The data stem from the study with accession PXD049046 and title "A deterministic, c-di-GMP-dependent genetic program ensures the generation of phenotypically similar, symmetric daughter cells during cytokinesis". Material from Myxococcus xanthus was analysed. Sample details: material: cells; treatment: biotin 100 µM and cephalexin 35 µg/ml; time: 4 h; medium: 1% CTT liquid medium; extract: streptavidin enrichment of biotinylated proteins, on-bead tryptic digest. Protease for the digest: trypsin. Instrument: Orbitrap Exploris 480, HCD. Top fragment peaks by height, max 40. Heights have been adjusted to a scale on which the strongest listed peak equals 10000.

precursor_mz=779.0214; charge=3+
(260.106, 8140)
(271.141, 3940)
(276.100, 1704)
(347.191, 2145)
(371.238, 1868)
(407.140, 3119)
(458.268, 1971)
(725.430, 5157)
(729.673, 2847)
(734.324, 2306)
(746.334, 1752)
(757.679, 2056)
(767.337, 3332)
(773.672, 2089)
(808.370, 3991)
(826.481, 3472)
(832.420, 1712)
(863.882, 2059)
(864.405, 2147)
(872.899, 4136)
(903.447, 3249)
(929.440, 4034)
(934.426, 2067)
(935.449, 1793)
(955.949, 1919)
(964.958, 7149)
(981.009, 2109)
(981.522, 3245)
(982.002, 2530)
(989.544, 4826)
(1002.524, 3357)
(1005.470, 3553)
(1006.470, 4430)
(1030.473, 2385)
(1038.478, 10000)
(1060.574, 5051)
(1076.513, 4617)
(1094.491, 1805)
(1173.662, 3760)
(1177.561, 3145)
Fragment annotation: y3 +AEK (347.191) | y6 +EEE (734.324) | y8 +SI (934.426) | y9 +A (1005.470) | y10 +A (1076.513) | y11 +T (1177.561) | y15++ (808.370) | y16++ +E (872.899) | y17++ +L (929.440) | y18++ +A (964.958) | y19++ +M[+15.9949] (1038.478) | b2 +MQ (260.106) | b3 +M[+15.9949] (407.140) | y16-H2O++ (863.882) | y18-H2O++ (955.949) | y19-CH4SO++ (1006.470) | b10-CH4SO (1094.491) | internal-QM[+15.9949] (276.100)
Possible sequences:
#1 MQM[+15.9949]ALESVDHTAASIEEEAEK	0.75
#2 M[+15.9949]QMALESVDHTAASIEEEAEK	0.25
These differ only in where the modification sits.
Observed mass: 2334.042 Da
Probably co-isolated: AQALLAYTPGIPVSR, 2+, precursor 778.94. Ions: b3 (271.141) | y7 (725.430) | y8 (826.481) | y9 (989.544) | y10 (1060.574) | y11 (1173.662)